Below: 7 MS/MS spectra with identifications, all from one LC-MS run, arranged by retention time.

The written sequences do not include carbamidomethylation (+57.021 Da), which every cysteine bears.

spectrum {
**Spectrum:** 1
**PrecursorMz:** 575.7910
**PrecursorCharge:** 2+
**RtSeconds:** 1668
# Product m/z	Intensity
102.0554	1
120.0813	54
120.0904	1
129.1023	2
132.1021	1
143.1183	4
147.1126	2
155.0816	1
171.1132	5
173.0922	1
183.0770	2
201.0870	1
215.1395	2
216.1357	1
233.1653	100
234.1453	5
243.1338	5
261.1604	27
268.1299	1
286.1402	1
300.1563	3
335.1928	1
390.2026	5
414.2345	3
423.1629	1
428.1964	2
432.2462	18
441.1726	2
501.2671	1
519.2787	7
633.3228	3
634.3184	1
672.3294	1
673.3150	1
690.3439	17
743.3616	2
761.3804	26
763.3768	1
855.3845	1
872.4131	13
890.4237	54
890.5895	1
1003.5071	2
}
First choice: FIEAGNSPTSK (confidence 99%)
Precursor error: +0.7 ppm
Fragment ions: imm(E) (102.0554), imm(F) (120.0813), y1-18 (129.1023), y1 (147.1126), int EA-28 (173.0922), int EA-18 (183.0770), int EA (201.0870), int IE-28 (215.1395), y2-18 (216.1357), a2 (233.1653), y2 (234.1453), int IE (243.1338), b2 (261.1604), int SPT-18 (268.1299), int SPT (286.1402), y3 (335.1928), b3 (390.2026), y4-18 (414.2345), y4 (432.2462), y5-18 (501.2671), y5 (519.2787), y6 (633.3228), y7-18 (672.3294), y7-17 (673.3150), y7 (690.3439), y8 (761.3804), y9-18 (872.4131), y9 (890.4237), y10 (1003.5071)

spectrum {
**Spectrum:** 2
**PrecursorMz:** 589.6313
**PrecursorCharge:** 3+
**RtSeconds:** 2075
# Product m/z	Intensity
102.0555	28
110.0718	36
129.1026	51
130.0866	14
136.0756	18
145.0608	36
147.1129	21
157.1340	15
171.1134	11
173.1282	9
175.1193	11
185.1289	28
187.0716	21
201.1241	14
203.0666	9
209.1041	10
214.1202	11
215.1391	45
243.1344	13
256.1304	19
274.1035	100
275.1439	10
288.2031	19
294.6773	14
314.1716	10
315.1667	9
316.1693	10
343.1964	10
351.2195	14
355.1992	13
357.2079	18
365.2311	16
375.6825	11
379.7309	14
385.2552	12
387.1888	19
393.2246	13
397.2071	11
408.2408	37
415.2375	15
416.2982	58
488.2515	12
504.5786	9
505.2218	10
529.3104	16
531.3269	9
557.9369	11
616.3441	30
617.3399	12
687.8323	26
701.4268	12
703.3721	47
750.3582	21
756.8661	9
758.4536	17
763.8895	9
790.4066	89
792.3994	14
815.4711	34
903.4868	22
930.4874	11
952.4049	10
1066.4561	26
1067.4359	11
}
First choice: LAAHGGGADSDGGLGDLRK (confidence 99%)
Precursor error: +0.8 ppm
Fragment ions: imm(H) (110.0718), y1-18 (129.1026), y1-17 (130.0866), y1 (147.1129), a2 (157.1340), b2 (185.1289), int ADS (274.1035), y5^2 (294.6773), y6^2 (351.2195), a4 (365.2311), b9^2 (375.6825), y7^2 (379.7309), b4 (393.2246), y8^2 (408.2408), y3 (416.2982), y16^3 (504.5786), b12^2 (505.2218), y4 (531.3269), y15^2 (687.8323), y6 (701.4268), b9 (750.3582), y7 (758.4536), y8 (815.4711), b11 (952.4049), b13 (1066.4561)

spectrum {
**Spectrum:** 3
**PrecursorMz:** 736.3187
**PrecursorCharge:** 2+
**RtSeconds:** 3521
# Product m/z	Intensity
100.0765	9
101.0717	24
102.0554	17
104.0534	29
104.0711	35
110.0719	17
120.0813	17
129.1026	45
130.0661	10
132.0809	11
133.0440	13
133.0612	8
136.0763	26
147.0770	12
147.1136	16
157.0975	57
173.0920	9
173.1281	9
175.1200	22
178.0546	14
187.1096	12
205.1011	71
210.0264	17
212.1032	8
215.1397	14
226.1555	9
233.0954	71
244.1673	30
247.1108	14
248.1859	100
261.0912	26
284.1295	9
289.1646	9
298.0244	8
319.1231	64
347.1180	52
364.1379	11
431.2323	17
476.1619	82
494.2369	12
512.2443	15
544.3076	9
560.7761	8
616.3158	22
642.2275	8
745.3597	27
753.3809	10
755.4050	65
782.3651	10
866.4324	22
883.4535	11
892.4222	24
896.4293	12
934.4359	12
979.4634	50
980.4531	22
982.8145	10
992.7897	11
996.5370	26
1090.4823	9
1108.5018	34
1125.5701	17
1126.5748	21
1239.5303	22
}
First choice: TMMESFENNVNR (confidence 99%)
Precursor error: -0.2 ppm
Fragment ions: imm(E) (102.0554), imm(M) (104.0534), imm(F) (120.0813), y1 (175.1200), a2 (205.1011), b2 (233.0954), y2 (289.1646), b3 (364.1379), y5 (616.3158), y6 (745.3597), y7 (892.4222), y8 (979.4634), y9-18 (1090.4823), y9 (1108.5018), y10 (1239.5303)

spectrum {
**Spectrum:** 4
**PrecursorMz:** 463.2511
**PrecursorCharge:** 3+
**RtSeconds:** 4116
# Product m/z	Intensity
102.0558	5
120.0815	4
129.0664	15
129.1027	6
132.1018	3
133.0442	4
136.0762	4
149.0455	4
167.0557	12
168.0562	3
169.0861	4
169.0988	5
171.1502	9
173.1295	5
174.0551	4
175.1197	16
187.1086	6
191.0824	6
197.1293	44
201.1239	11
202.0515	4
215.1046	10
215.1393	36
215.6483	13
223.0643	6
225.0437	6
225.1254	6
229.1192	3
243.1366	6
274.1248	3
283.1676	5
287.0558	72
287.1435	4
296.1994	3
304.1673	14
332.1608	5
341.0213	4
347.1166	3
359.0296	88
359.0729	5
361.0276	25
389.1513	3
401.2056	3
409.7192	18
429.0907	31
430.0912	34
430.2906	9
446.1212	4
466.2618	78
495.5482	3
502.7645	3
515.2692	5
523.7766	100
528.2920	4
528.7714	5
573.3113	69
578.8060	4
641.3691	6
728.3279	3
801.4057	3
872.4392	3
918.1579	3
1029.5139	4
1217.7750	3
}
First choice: EIVDLCLDRVR (confidence 99%)
Precursor error: +1.8 ppm
Fragment ions: a1 (102.0558), imm(C(cam)) (133.0442), y1 (175.1197), int VD-28 (187.1086), int DL-28 (201.1239), int VD (215.1046), a2 (215.1393), y3^2 (215.6483), b2-18 (225.1254), int DL (229.1192), b2 (243.1366), int LC (274.1248), int DLC (389.1513), y6-17^2 (401.2056), y6^2 (409.7192), y3 (430.2906), y7^2 (466.2618), y8^2 (523.7766), y4-17 (528.2920), y9^2 (573.3113), y5-17 (641.3691), y6-17 (801.4057), y8-17 (1029.5139)

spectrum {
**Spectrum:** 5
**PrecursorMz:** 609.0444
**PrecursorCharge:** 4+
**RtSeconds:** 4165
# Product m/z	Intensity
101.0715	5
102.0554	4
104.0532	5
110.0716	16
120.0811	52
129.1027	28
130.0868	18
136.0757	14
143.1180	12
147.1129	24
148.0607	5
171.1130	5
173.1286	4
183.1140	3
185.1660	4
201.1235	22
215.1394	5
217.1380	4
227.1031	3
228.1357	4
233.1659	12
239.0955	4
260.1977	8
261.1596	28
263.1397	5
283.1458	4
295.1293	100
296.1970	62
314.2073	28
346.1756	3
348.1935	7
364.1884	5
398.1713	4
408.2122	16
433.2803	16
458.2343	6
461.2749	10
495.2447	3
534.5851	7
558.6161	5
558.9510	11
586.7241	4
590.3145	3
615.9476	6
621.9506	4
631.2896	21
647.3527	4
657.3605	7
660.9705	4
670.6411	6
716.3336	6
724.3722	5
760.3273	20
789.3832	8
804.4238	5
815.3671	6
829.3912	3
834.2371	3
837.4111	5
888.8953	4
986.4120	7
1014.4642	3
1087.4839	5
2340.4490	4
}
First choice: MLRDDEPEKYQSHFSYFIK (confidence 99%)
Precursor error: +0.6 ppm
Fragment ions: imm(Q) (101.0715), imm(E) (102.0554), imm(M) (104.0532), imm(H) (110.0716), imm(F) (120.0811), y1-18 (129.1027), y1-17 (130.0868), imm(Y) (136.0757), y1 (147.1129), b3^2 (201.1235), a2 (217.1380), y2 (260.1977), int FSY (398.1713), y13^3 (558.6161), b15^3 (621.9506), b5 (631.2896), y5 (657.3605), y11^2 (724.3722), b6 (760.3273), y6 (804.4238), b13^2 (815.3671), y13^2 (837.4111), b14^2 (888.8953), b8 (986.4120), b17^2 (1087.4839)

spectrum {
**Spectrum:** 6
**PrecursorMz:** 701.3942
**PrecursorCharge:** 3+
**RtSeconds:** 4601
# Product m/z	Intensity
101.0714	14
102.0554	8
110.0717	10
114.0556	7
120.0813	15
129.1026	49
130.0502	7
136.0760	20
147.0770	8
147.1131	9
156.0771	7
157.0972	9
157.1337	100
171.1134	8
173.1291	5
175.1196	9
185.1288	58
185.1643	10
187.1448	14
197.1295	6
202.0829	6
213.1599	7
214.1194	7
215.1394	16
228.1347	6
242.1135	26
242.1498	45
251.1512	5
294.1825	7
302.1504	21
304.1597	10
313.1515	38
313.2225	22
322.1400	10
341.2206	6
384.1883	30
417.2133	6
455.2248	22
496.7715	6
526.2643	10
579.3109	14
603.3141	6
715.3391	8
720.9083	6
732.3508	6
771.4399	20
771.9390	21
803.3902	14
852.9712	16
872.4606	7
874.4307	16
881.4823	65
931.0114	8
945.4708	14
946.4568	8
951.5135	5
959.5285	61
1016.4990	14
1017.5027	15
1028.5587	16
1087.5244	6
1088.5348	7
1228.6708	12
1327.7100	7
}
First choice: ALGVGYTIVSIGKKGNSYFK (confidence 99%)
Precursor error: +1.7 ppm
Fragment ions: imm(F) (120.0813), y1-18 (129.1026), imm(Y) (136.0760), y1 (147.1131), int GV (157.0972), a2 (157.1337), int LG (171.1134), b2 (185.1288), int IV-28 (185.1643), int TI-28 (187.1448), int TI-18 (197.1295), int NS (202.0829), int IV (213.1599), int GVG (214.1194), int TI (215.1394), b3 (242.1498), y2 (294.1825), a4 (313.2225), int GYT (322.1400), b4 (341.2206), y4-18 (526.2643), y6 (715.3391), y13^2 (720.9083), y14^2 (771.4399), y14^2 isotope (771.9390), y15^2 (852.9712), y16^2 (881.4823), y17^2 (931.0114), y18^2 (959.5285), y9 (1028.5587), y11 (1228.6708)

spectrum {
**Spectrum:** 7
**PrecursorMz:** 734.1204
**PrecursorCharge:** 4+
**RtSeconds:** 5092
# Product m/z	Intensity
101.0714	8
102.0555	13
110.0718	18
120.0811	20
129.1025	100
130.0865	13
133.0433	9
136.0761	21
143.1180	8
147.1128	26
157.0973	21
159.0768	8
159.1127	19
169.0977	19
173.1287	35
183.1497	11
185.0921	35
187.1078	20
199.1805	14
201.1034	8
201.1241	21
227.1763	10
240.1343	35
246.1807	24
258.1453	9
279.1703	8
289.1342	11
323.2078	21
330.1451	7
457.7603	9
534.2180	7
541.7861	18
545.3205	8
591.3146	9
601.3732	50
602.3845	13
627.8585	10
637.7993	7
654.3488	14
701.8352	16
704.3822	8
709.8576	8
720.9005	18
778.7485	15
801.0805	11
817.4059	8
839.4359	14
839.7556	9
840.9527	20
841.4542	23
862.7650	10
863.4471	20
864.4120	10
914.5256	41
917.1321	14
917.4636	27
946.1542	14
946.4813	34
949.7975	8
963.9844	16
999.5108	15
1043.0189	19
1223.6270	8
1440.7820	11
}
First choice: PSYADVDRQIEQLSECKPLSEIEVK (confidence 90%)
Precursor error: +1.3 ppm | Source protein: Serine/threonine-protein phosphatase (AXG93_4295s1900, A0A176WBC8) | Protein positions: 2-26
Fragment ions: imm(Q) (101.0714), imm(E) (102.0555), y1-18 (129.1025), y1-17 (130.0865), imm(C(cam)) (133.0433), imm(Y) (136.0761), y1 (147.1128), a2 (157.0973), b2 (185.0921), y2 (246.1807), b3-18 (330.1451), y8^2 (457.7603), b5 (534.2180), b11^2 (637.7993), b12^2 (701.8352), y6 (704.3822), y12^2 (709.8576), y22^3 (862.7650), y8 (914.5256), y23^3 (917.1321), y23^3 isotope (917.4636), y24^3 (946.1542), y24^3 isotope (946.4813)

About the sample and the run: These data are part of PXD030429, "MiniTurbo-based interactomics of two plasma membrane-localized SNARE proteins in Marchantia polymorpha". The analysed material came from Marchantia polymorpha. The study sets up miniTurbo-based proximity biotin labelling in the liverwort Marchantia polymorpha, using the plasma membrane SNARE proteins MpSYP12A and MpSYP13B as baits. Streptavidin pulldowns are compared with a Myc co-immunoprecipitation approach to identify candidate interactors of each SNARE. Streptavidin or Myc-Trap pulldown, on-bead trypsin digestion, stage-tip desalting; nanoLC C18 (EASY-nLC) coupled to Q Exactive (Plus), DDA Top10/Top15 HCD. The protein sample was treated with trypsin for digestion. These are HCD spectra acquired on Q Exactive.